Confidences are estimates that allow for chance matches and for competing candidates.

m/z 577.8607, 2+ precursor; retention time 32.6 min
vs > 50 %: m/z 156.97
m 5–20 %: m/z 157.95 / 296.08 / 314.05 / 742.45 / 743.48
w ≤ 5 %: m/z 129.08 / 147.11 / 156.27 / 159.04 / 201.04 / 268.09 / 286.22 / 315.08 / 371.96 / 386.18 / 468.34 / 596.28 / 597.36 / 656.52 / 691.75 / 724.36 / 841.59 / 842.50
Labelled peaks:
m/z 129.08: y1-H2O
m/z 147.11: y1
m/z 201.04: b2
m/z 286.22: a3
m/z 296.08: b3-H2O
m/z 314.05: b3
m/z 742.45: y6
m/z 743.48: y6 M+1
m/z 841.59: y7
m/z 842.50: y7 M+1
Assignment: [Acetyl]-ASLVPLKEKK [90%]
Mods: acetylation on the N-terminus | Error: -0.2 ppm | Cleavages seen: 4 of 9 | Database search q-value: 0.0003 | Precursor neutral mass: 1153.707 Da

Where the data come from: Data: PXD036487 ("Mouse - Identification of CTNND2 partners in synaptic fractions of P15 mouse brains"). Taxonomy: Mus musculus. Recorded for this sample: strain: Swiss; material: brain synaptic membrane fraction; time: postnatal day 15. Peptides were generated by digestion with trypsin. Data were collected with HCD fragmentation on Orbitrap Fusion. Low-resolution MS/MS; allow 0.5 m/z on fragment masses.